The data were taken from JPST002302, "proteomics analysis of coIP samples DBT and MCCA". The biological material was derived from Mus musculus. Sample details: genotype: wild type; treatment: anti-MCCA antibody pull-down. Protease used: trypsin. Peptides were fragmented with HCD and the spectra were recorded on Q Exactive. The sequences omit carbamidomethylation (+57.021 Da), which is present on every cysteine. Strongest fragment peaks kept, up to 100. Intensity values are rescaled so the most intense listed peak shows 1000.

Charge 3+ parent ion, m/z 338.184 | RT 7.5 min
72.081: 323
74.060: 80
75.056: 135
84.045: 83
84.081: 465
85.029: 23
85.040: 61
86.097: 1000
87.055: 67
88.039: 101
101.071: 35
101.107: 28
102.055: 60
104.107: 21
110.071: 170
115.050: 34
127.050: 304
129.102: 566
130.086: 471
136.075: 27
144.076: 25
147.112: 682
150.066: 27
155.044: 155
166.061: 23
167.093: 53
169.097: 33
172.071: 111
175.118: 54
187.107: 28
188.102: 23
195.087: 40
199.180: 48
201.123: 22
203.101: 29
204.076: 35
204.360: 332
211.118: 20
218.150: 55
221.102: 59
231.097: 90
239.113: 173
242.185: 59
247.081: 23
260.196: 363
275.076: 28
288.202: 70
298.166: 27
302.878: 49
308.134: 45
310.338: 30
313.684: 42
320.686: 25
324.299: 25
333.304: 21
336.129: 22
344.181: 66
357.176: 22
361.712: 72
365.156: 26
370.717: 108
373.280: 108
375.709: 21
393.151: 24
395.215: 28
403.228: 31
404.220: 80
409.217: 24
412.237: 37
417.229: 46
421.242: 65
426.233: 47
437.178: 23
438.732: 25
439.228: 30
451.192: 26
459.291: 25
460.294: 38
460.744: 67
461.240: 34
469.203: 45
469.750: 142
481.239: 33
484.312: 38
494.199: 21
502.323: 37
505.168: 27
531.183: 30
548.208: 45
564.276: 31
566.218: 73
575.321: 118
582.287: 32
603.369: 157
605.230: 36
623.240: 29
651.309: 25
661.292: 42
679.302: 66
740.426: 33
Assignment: GNTHTEILK - high
PTMs: none; Formula: C43H73N13O15; Theoretical neutral mass: 1011.5349 Da; Matched intensity: 63%; Bond coverage: 7 of 8; Measured neutral mass: 1011.530 Da; Order not shown by the fragments: G1-N2
Labelled peaks: y1 = 147.112 | y1++ = 74.060 | y2 = 260.196 | y3 = 373.280 | y4 = 502.323 | y5 = 603.369 | y6 = 740.426 | y6++ = 370.717 | y7++ = 421.242 | b2 = 172.071 | y1-H2O = 129.102 | y1-NH3 = 130.086 | y2-H2O = 242.185 | y4-H2O = 484.312 | y6-H2O++ = 361.712 | y7-H2O++ = 412.237 | y8-NH3++ = 469.750 | b2-NH3 = 155.044 | b4-NH3 = 393.151 | b5-NH3 = 494.199 | b6-NH3 = 623.240 | a2 = 144.076 | int. TE-CO = 203.101 | int. TH-CO = 211.118 | int. TH-H2O = 221.102 | int. TE = 231.097 | int. TH = 239.113 | int. TEI = 344.181 | int. THTE = 469.203 | int. HTEI = 481.239 | E-H2O immonium = 84.045 | K-NH3 immonium = 84.081 | L/I immonium = 86.097 | N immonium = 87.055 | K immonium = 101.107 | E immonium = 102.055 | H immonium = 110.071